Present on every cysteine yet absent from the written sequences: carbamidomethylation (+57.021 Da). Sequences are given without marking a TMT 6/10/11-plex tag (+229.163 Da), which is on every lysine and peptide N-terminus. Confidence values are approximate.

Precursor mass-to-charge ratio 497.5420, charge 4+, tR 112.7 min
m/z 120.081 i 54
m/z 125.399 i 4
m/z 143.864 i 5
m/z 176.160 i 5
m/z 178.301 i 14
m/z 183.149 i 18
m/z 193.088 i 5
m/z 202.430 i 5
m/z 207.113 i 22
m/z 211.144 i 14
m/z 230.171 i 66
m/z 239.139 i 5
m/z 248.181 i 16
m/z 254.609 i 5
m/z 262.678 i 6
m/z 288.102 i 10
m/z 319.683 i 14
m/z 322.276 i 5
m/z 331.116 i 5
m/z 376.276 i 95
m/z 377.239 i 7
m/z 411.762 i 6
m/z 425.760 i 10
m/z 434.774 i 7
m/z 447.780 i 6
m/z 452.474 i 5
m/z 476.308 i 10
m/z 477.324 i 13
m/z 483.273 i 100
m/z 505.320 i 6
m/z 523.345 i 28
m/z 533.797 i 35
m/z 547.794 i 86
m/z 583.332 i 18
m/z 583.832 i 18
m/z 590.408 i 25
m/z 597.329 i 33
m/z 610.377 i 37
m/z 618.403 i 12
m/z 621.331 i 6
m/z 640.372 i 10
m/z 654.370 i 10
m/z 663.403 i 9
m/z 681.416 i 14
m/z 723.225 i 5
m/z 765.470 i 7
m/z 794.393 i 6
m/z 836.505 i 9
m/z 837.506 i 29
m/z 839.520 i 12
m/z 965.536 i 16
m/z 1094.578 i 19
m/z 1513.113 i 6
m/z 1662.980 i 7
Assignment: HRDLVDEVLASFK
Chance of being right: 0.99
PTMs: only the fixed ones
Formula: C84[13C]8H149N21[15N]2O25
Calculated mass: 1986.1304 Da
Intensity explained: 59%
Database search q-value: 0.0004
Order taken from the database: H1-D3, L4-V5
Peak labels: 120.081 = imm(F), 230.171 = whole tag, 319.683 = b3^2, 376.276 = y1, 425.760 = b5^2, 483.273 = b6^2, 505.320 = b2-H2O, 523.345 = y2, 547.794 = b7^2, 597.329 = b8^2, 610.377 = y3, 621.331 = b3-NH3, 663.403 = y4-H2O, 681.416 = y4, 965.536 = b6, 1094.578 = b7

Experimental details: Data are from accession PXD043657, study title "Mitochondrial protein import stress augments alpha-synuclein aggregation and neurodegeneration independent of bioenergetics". Organism(s): Mus musculus. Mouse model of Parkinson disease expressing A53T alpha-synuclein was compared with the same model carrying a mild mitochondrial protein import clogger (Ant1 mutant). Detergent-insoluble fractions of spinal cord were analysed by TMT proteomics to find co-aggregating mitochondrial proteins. Sample conditions: material: spinal cord, Triton X-100 insoluble fraction; extract: 0.5% Triton X-100 insoluble fraction. Enzymatic digestion was performed using trypsin. Instrument of acquisition: Orbitrap Fusion Lumos.